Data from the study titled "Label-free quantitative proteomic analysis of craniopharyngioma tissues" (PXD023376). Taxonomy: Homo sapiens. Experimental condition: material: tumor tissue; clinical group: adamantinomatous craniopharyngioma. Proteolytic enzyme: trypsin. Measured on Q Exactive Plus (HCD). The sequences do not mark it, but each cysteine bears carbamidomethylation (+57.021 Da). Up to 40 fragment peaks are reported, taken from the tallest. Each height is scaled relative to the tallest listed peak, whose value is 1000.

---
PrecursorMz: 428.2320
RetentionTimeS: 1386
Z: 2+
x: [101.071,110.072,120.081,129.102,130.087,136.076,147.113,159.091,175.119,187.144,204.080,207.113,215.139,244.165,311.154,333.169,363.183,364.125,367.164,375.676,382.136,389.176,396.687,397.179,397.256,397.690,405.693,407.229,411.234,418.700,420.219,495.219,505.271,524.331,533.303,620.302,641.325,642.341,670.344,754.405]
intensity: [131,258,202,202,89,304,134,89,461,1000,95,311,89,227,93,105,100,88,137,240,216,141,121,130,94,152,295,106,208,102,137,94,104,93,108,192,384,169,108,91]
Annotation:
110.072  immonium H
129.102  y1-18
130.087  y1-17
147.113  y1
187.144  a2
215.139  b2
364.125  internal EDH-18
382.136  internal EDH
397.256  y3
495.219  internal LEDH
641.325  y5
754.405  y6
Peptide call: TLEDHLK
Est. probability: 0.99
Modified residues: none; Calculated mass: 854.4498 Da; Error: -0.4 ppm; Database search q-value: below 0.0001; From protein: Isoform 3 of Dystonin (DST, Q03001-3)